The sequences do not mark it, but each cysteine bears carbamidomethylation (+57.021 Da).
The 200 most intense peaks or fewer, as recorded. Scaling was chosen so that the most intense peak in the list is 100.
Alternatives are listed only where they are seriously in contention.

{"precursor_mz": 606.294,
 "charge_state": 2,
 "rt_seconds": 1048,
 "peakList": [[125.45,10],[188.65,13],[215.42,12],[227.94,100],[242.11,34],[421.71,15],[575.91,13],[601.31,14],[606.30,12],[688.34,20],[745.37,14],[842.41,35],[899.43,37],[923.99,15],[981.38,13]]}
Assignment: (ac)-AGAAGPGSGPGSAGR
Assignment confidence: 90%
Modified residues: acetylation on the N-terminus
Observed mass: 1210.573 Da
Stretches of unproven order: A1-A3, G9-R15
Fragment annotation: 242.11 b3; 421.71 y10^2+; 601.31 y7; 606.30 precursor^2+; 688.34 y8; 745.37 y9; 842.41 y10; 899.43 y11

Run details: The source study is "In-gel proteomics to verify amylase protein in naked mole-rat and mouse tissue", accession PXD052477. Organisms in this study: Mus musculus and Heterocephalus glaber. Recorded for this sample: extract: in-gel tryptic digest. Cleaved with trypsin. Acquired on Orbitrap Exploris 480 with HCD.